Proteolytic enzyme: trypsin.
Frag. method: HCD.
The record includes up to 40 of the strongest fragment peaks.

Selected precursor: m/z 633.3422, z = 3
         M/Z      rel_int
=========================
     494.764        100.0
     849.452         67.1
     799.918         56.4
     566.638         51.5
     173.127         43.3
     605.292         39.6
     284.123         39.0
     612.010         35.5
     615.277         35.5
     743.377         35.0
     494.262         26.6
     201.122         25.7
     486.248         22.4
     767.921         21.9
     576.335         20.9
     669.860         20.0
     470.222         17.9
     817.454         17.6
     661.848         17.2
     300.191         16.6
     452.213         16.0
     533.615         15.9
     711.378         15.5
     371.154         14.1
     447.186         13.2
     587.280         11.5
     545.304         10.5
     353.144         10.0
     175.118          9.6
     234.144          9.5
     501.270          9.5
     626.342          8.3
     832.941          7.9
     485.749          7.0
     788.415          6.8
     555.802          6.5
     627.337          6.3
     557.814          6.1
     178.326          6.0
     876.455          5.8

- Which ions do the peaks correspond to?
  y2 +SK 234.144, y6 576.335, y8 +PN(deam) 788.415, y10++ +GR 501.270, y11++ +L 557.814, y12++ +H 626.342, y13++ +S 669.860, y14++ +M(ox) 743.377, y15++ +L 799.918, y15+++ 533.615, y16++ +V 849.452, y16+++ 566.638, b2 +SI 201.122, b3 +V 300.191, b10++ 555.802, b12++ +PN(deam) 661.848, b16++ 832.941, b17++ +S 876.455, y14-CH4SO++ 711.378, y15-CH4SO++ 767.921, y16-CH4SO++ 817.454, a2 173.127, prec-CH4SO+++ 612.010, prec-H2O+++ 627.337

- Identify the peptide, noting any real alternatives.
  SIVLM(ox)SHLGRPN(deam)GSVVSK
Certainty: 98%